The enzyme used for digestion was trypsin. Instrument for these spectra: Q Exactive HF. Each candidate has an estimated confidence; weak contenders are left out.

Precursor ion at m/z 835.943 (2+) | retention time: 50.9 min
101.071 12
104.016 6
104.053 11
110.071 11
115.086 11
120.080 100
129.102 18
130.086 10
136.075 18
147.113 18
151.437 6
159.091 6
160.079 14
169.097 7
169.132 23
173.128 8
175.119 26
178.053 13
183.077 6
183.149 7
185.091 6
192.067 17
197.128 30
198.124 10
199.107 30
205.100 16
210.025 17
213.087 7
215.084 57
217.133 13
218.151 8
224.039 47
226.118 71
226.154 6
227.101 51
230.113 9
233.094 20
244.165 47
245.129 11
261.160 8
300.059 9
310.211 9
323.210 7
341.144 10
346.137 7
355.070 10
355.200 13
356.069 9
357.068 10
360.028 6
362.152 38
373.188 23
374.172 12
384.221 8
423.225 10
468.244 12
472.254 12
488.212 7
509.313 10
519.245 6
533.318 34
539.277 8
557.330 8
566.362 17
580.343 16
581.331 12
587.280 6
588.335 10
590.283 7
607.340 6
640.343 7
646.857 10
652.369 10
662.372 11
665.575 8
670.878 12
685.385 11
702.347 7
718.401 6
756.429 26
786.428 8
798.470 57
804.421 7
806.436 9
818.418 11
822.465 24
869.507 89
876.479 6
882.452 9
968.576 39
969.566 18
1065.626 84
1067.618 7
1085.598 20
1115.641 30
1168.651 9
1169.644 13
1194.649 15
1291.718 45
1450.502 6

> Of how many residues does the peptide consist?
Peptide length = 15 residues.

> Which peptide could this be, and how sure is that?
MTFPEPVIAQAIEPK
Confidence in the match: 99%
Other contenders: none

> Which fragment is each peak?
immonium F (120.080) | y8 (869.507) | y10 (1065.626) | b2-18 (215.084) | y2 (244.165) | y12 (1291.718) | y9 (968.576) | b3-18 (362.152) | y10^2 (533.318) | y7 (756.429) | b2 (233.094) | y1-18 (129.102) | y1 (147.113) | a2 (205.100) | internal-PVIAQA (580.343) | y3-18 (355.200) | internal-FPE (374.172) | immonium Q (101.071) | immonium M (104.053) | y6 (685.385) | y1-17 (130.086) | internal-PEPV (423.225) | internal-PVI (310.211) | y5 (557.330) | internal-IAQA (384.221) | internal-PEPVIA (607.340) | y2-18 (226.154)

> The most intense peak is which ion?
At m/z 120.080: immonium F, corresponding to the immonium ion of phenylalanine.